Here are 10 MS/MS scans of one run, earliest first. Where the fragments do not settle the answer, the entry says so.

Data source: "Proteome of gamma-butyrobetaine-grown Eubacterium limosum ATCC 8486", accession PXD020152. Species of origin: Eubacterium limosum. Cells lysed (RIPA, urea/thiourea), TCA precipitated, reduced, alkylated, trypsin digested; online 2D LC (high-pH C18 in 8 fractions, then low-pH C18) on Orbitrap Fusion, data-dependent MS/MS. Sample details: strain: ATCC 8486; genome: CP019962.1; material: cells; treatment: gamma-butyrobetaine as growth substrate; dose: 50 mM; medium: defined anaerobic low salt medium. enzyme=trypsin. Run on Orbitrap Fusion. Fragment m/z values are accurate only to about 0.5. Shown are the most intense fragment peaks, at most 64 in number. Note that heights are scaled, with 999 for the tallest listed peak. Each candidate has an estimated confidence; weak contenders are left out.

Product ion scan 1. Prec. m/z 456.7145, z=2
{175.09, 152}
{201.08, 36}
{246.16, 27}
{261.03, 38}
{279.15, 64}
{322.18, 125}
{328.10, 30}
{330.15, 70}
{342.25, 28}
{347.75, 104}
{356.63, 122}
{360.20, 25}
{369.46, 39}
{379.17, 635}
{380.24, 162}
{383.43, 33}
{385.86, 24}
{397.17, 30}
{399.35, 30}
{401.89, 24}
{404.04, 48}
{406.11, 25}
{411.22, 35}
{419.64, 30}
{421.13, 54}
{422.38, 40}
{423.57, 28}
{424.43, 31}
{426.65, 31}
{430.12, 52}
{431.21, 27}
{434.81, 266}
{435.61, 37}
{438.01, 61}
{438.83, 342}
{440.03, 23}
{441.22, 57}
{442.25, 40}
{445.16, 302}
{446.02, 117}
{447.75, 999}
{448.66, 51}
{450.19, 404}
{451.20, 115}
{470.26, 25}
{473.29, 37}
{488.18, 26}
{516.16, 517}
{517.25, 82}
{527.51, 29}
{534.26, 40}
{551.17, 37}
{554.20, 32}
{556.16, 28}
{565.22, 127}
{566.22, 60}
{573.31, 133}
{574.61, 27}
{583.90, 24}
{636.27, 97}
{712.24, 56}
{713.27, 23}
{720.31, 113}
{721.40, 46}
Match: EAFDAGFR
Confidence: 99%
Other contenders: none
Explained intensity: 67%
Cleavages seen: 6 of 7
Order not fixed by the main ion series: E1-A2
What each peak is:
| m/z | ion |
|---|---|
| 175.09 | y1 |
| 201.08 | b2 |
| 322.18 | y2 |
| 330.15 | b3-H2O |
| 347.75 | y6-H2O++ |
| 356.63 | y6++ |
| 379.17 | y3 |
| 380.24 | y3 isotope |
| 445.16 | b4-H2O |
| 446.02 | b4-H2O isotope |
| 447.75 | precursor-H2O++ |
| 450.19 | y4 |
| 451.20 | y4 isotope |
| 516.16 | b5-H2O |
| 517.25 | b5-H2O isotope |
| 534.26 | b5 |
| 565.22 | y5 |
| 566.22 | y5 isotope |
| 712.24 | y6 |
| 713.27 | y6 isotope |
| 720.31 | b7-H2O |
| 721.40 | b7-H2O isotope |

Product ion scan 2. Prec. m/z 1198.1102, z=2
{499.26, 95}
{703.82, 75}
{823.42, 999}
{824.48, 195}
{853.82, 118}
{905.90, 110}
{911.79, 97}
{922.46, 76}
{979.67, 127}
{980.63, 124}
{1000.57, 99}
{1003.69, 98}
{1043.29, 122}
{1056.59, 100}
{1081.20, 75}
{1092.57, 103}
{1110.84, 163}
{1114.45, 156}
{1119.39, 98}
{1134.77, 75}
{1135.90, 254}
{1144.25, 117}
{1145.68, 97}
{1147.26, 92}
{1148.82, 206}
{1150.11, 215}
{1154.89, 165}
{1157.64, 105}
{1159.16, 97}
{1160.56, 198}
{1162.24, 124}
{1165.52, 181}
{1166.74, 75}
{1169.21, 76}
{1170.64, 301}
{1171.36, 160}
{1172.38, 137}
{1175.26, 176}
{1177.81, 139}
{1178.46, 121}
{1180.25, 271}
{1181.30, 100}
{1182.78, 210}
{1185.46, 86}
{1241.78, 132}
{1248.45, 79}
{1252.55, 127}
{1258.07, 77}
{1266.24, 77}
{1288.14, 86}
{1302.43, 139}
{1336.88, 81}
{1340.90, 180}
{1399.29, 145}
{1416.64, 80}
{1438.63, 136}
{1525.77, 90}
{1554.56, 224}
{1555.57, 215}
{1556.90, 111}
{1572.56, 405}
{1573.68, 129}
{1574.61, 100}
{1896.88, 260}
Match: GAGVQGTQNGSVSC[Carbamidomethyl]IGVPAGVPGGIR
Confidence: 90%
Other contenders: none
Explained intensity: 35%
Cleavages seen: 9 of 25
From protein: Propanediol dehydratase (pduC, A0AAC9QSZ4)
Order not fixed by the main ion series: G1-G10, P18-V21, P22-R26
What each peak is:
| m/z | ion |
|---|---|
| 499.26 | y5 |
| 823.42 | y9 |
| 824.48 | y9 isotope |
| 922.46 | y10 |
| 979.67 | y11 |
| 1056.59 | b12 |
| 1092.57 | y12 |
| 1252.55 | y13 |
| 1416.64 | b15 |
| 1438.63 | y15 |
| 1525.77 | y16 |
| 1554.56 | b17-H2O |
| 1555.57 | b17-H2O isotope |
| 1572.56 | b17 |
| 1573.68 | b17 isotope |
| 1896.88 | b21 |

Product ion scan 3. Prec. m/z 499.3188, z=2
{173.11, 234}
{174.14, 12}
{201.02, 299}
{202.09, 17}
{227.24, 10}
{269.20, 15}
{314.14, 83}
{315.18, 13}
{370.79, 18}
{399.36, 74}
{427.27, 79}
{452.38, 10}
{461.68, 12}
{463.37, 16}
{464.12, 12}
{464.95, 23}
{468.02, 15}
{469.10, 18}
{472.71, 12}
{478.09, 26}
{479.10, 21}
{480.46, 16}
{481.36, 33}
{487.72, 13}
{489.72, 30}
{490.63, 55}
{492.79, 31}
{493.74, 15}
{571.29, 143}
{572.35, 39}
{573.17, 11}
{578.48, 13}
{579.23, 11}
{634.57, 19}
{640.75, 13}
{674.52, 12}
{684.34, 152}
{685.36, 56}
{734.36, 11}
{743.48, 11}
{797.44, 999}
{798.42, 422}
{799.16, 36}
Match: TVILPLVDK
Confidence: 90%
Other contenders: none
Explained intensity: 79%
Cleavages seen: 3 of 8
From protein: Valine--tRNA ligase (valS, A0ABT5UJI0)
Order not fixed by the main ion series: T1-V2, P5-K9
What each peak is:
| m/z | ion |
|---|---|
| 173.11 | a2 |
| 201.02 | b2 |
| 314.14 | b3 |
| 427.27 | b4 |
| 571.29 | y5 |
| 572.35 | y5 isotope |
| 684.34 | y6 |
| 685.36 | y6 isotope |
| 797.44 | y7 |
| 798.42 | y7 isotope |

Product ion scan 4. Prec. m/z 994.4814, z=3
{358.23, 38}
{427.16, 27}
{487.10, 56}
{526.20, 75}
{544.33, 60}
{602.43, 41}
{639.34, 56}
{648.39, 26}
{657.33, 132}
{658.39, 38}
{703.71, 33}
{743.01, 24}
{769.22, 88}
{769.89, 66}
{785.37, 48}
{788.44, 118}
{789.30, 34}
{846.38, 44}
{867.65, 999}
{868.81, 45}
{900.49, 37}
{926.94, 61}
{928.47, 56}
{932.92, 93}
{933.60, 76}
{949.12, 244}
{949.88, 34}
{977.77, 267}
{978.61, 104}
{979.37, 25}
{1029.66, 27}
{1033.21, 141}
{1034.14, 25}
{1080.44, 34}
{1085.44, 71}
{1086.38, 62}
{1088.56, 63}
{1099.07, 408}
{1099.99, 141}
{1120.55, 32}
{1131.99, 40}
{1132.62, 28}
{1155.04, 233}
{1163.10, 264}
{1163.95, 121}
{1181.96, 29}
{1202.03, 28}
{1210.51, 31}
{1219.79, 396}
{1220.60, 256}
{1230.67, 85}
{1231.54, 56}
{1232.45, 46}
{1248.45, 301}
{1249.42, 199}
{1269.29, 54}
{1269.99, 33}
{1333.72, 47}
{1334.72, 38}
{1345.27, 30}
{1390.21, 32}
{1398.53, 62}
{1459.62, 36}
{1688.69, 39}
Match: SVEEVLQDQGYPVNEEYTISVDPDKK
Confidence: 99%
Other contenders: none
Explained intensity: 62%
Cleavages seen: 13 of 25
Order not fixed by the main ion series: S1-E3, P12-V13, N14-I19, S20-V21, P23-K26
What each peak is:
| m/z | ion |
|---|---|
| 427.16 | b4-H2O |
| 487.10 | y4 |
| 526.20 | b5-H2O |
| 544.33 | b5 |
| 602.43 | y5 |
| 639.34 | b6-H2O |
| 657.33 | b6 |
| 658.39 | b6 isotope |
| 769.22 | y13++ |
| 785.37 | b7 |
| 788.44 | y7 |
| 789.30 | y7 isotope |
| 867.65 | y15++ |
| 900.49 | b8 |
| 949.12 | y16++ |
| 977.77 | y17++ |
| 1085.44 | b10 |
| 1088.56 | b19-H2O++ |
| 1099.07 | y19++ |
| 1131.99 | b20-H2O++ |
| 1163.10 | y20++ |
| 1219.79 | y21++ |
| 1230.67 | b11-H2O |
| 1248.45 | b11 or b22++ |
| 1269.29 | y22++ |
| 1333.72 | y23++ |

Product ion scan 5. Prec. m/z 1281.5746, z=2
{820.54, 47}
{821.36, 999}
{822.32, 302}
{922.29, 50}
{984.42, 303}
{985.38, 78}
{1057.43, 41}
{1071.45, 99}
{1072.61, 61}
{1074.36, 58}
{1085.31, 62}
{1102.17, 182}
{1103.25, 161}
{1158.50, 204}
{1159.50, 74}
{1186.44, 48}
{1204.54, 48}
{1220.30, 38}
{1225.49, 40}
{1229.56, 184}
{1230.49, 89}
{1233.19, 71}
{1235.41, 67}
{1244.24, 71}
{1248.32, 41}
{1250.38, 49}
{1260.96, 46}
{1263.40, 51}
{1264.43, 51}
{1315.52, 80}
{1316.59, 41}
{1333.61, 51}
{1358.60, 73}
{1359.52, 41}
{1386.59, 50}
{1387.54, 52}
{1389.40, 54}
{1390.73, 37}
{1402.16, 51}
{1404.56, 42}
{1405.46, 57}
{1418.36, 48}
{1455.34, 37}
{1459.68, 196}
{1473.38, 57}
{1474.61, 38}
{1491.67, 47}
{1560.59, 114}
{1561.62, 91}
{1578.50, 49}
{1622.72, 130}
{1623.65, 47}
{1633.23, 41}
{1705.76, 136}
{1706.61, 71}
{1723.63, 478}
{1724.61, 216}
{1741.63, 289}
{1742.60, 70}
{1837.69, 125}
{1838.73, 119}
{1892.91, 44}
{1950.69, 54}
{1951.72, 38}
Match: AFTEYLGGTYTEASSYPAWEYR
Confidence: 99%
Other contenders: none
Explained intensity: 71%
Cleavages seen: 11 of 21
Order not fixed by the main ion series: A1-E4, Y5-L6, P17-R22
What each peak is:
| m/z | ion |
|---|---|
| 821.36 | y6 |
| 822.32 | y6 isotope |
| 984.42 | y7 |
| 985.38 | y7 isotope |
| 1057.43 | y18++ |
| 1071.45 | y8 |
| 1072.61 | y8 isotope |
| 1158.50 | y9 |
| 1159.50 | y9 isotope |
| 1186.44 | b11-H2O |
| 1204.54 | b11 |
| 1229.56 | y10 |
| 1230.49 | y10 isotope |
| 1315.52 | b12-H2O |
| 1316.59 | b12-H2O isotope |
| 1333.61 | b12 |
| 1358.60 | y11 |
| 1359.52 | y11 isotope |
| 1386.59 | b13-H2O |
| 1404.56 | b13 |
| 1459.68 | y12 |
| 1491.67 | b14 |
| 1560.59 | b15-H2O |
| 1561.62 | b15-H2O isotope |
| 1622.72 | y13 |
| 1623.65 | y13 isotope |
| 1705.76 | y14-H2O |
| 1723.63 | y14 |
| 1724.61 | y14 isotope |
| 1741.63 | b16 |
| 1742.60 | b16 isotope |
| 1837.69 | y16 |

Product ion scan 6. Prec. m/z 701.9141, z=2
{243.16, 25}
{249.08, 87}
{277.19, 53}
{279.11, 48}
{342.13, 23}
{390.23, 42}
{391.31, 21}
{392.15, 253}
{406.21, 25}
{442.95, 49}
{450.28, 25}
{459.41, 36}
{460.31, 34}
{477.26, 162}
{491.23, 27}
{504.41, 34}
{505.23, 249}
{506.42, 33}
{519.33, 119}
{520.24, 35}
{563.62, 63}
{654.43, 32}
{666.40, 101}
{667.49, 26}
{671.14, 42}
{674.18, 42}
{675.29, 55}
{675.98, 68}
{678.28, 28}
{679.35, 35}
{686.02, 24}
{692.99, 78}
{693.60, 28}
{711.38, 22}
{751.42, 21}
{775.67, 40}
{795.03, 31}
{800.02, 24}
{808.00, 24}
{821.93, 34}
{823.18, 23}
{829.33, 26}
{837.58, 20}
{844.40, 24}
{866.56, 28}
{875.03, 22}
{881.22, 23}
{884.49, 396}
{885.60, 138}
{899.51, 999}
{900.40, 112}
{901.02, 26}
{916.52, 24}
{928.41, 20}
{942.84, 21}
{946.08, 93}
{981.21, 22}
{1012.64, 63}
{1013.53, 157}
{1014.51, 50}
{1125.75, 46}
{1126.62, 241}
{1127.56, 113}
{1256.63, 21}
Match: IYIEPLTLDVVK
Confidence: 99%
Other contenders: none
Explained intensity: 33%
Cleavages seen: 4 of 11
From protein: Carbamoyl phosphate synthase large chain (carB, A0ABT5UR16)
Order not fixed by the main ion series: I1-Y2, P5-V11
What each peak is:
| m/z | ion |
|---|---|
| 249.08 | a2 |
| 277.19 | b2 |
| 390.23 | b3 |
| 491.23 | a4 |
| 519.33 | b4 |
| 520.24 | b4 isotope |
| 692.99 | precursor-H2O++ |
| 711.38 | b6-H2O |
| 866.56 | y8-H2O |
| 884.49 | y8 |
| 885.60 | y8 isotope |
| 1013.53 | y9 |
| 1014.51 | y9 isotope |
| 1126.62 | y10 |
| 1127.56 | y10 isotope |
| 1256.63 | b11 |

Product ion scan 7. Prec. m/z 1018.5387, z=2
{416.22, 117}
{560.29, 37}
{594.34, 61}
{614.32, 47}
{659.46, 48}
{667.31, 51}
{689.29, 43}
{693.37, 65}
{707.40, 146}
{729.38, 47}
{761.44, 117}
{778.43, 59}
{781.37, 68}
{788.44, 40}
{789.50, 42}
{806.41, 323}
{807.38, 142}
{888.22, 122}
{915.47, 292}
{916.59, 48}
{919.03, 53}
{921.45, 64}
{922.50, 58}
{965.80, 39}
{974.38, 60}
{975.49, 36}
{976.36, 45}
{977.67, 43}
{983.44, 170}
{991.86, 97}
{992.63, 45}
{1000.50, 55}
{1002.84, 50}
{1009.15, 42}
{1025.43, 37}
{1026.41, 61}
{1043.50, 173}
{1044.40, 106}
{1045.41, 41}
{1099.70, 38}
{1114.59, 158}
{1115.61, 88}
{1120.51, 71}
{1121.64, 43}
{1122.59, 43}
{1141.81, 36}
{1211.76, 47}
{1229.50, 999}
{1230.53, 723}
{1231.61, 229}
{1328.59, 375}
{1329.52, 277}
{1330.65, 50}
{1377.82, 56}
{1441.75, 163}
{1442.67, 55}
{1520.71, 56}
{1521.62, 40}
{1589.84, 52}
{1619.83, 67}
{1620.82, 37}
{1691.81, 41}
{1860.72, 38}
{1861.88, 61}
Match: TTDELVDLALAINPNPPSR
Confidence: 60%
Other contenders: none
What each peak is:
| m/z | ion |
|---|---|
| 560.29 | b5 |
| 659.46 | b6 |
| 667.31 | y6 |
| 689.29 | y13++ |
| 781.37 | y7 |
| 1043.50 | a10 |
| 1114.59 | a11 |
| 1377.82 | y13 |
| 1589.84 | y15 |
| 1861.88 | b18 |

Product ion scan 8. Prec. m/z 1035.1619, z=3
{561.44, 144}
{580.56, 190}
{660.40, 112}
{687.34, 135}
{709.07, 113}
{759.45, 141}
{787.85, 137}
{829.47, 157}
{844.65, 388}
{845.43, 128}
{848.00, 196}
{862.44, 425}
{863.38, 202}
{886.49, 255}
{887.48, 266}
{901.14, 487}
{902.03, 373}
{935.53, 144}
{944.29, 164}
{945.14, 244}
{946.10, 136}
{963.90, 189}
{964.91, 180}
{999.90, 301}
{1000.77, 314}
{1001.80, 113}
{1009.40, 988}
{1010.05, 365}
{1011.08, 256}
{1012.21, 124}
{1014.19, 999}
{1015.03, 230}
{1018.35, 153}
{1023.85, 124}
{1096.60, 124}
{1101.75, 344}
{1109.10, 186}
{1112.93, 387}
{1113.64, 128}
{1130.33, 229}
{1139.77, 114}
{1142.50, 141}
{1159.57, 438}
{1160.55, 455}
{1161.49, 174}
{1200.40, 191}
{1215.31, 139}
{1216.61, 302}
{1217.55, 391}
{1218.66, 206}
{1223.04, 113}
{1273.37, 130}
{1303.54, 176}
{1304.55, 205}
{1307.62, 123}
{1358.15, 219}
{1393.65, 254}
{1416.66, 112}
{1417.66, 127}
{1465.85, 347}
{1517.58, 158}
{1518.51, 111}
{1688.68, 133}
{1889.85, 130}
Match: STYGGLGC[Carbamidomethyl]AYGGEMIGIISGPSISDVESGLR
Confidence: 90%
Other contenders: none
Explained intensity: 36%
Cleavages seen: 11 of 30
From protein: Microcompartment protein EutL (eutL, A0AAC9QXG6)
Order not fixed by the main ion series: S1-G11, G12-E13, M14-I15, P21-I23, S24-D25, E27-R31
What each peak is:
| m/z | ion |
|---|---|
| 561.44 | y5 |
| 580.56 | y11++ |
| 660.40 | y6 |
| 709.07 | y14++ |
| 759.45 | b15++ |
| 787.85 | b16++ |
| 844.65 | b17++ |
| 862.44 | y8 |
| 863.38 | y8 isotope |
| 901.14 | b18++ |
| 935.53 | b19-H2O++ |
| 944.29 | b19++ |
| 963.90 | b20-H2O++ |
| 1009.40 | y20++ |
| 1142.50 | y11-NH3 |
| 1159.57 | y11 |
| 1216.61 | y12 |
| 1223.04 | b25++ |
| 1273.37 | b13 |
| 1303.54 | y13 |
| 1416.66 | y14 |
| 1517.58 | b15 |
| 1518.51 | b15 isotope |

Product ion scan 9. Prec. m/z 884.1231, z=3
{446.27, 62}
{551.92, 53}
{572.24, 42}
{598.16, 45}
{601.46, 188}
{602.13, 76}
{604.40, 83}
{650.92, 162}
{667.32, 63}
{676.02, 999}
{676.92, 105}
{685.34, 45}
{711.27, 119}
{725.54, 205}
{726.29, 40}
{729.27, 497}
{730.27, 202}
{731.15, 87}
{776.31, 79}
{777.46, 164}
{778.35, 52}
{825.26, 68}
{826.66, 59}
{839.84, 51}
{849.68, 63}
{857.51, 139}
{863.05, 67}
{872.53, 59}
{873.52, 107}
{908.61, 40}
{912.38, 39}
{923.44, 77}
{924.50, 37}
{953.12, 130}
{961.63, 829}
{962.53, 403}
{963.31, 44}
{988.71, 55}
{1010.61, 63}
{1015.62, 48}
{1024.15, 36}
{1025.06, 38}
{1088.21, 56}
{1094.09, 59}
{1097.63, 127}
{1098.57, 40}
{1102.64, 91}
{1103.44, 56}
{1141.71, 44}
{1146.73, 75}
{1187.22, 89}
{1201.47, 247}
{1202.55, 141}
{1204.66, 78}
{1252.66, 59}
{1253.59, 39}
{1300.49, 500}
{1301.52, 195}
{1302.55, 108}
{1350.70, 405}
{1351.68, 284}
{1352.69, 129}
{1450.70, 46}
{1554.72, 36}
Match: LEEEDIPFEVVPGVSSFTASASVLK
Confidence: 99%
Other contenders: none
Explained intensity: 72%
Cleavages seen: 14 of 24
Order not fixed by the main ion series: L1-E2, E3-I6, P7-E9, P12-V14, S20-A21, V23-L24
What each peak is:
| m/z | ion |
|---|---|
| 446.27 | y4 |
| 598.16 | b5-H2O |
| 601.46 | b10++ |
| 604.40 | y6 |
| 650.92 | b11++ |
| 676.02 | y14++ |
| 711.27 | b6-H2O |
| 725.54 | y15++ |
| 729.27 | b6 |
| 730.27 | b6 isotope |
| 776.31 | y8 |
| 777.46 | b14++ |
| 923.44 | y9 |
| 924.50 | y9 isotope |
| 961.63 | y19++ |
| 988.71 | b18++ |
| 1010.61 | y10 |
| 1024.15 | b19++ |
| 1094.09 | b21-H2O++ |
| 1097.63 | y11 |
| 1098.57 | y11 isotope |
| 1102.64 | b9 |
| 1146.73 | b22++ |
| 1187.22 | b23-H2O++ |
| 1201.47 | b10 |
| 1202.55 | b10 isotope |
| 1204.66 | y23++ |
| 1252.66 | b24++ |
| 1300.49 | b11 |
| 1301.52 | b11 isotope |
| 1350.70 | y14 |
| 1351.68 | y14 isotope |

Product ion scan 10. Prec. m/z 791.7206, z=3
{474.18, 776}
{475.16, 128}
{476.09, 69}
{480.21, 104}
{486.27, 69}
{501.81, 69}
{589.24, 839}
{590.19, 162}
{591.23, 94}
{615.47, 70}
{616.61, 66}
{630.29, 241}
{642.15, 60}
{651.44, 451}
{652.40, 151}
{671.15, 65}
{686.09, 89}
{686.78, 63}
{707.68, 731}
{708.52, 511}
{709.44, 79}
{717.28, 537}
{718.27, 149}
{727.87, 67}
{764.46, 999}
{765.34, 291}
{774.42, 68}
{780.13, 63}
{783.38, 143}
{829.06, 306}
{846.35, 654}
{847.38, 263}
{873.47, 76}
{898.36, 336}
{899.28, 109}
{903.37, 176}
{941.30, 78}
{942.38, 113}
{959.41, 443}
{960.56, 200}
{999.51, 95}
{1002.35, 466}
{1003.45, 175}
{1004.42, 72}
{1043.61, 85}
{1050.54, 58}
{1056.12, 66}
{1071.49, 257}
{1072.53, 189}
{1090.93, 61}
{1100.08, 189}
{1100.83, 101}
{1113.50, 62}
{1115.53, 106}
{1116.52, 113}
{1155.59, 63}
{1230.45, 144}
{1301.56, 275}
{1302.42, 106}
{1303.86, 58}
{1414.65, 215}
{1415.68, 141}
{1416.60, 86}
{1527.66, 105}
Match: IC[Carbamidomethyl]DQISDAVLDAIIEQDPMAR
Confidence: 99%
Other contenders: none
Explained intensity: 72%
Cleavages seen: 12 of 20
From protein: S-adenosylmethionine synthase (metK, A0AAC9QVN8)
Order not fixed by the main ion series: I1-C2, D3-I5, S6-A8, E15-Q16, P18-A20
What each peak is:
| m/z | ion |
|---|---|
| 474.18 | y4 |
| 475.16 | y4 isotope |
| 480.21 | y8++ |
| 501.81 | b9++ |
| 589.24 | y5 |
| 590.19 | y5 isotope |
| 630.29 | b5 |
| 651.44 | b12++ |
| 686.78 | y12++ |
| 707.68 | b13++ |
| 717.28 | y6 or b6 |
| 764.46 | b14++ |
| 829.06 | y15++ or b15++ |
| 846.35 | y7 |
| 847.38 | y7 isotope |
| 903.37 | b8 |
| 942.38 | y8-NH3 |
| 959.41 | y8 |
| 960.56 | y8 isotope |
| 1002.35 | b9 |
| 1003.45 | b9 isotope |
| 1050.54 | y19++ |
| 1072.53 | y9 |
| 1090.93 | b20-H2O++ |
| 1100.08 | b20++ |
| 1115.53 | b10 |
| 1230.45 | b11 |
| 1301.56 | b12 |
| 1302.42 | b12 isotope |
| 1414.65 | b13 |
| 1415.68 | b13 isotope |
| 1527.66 | b14 |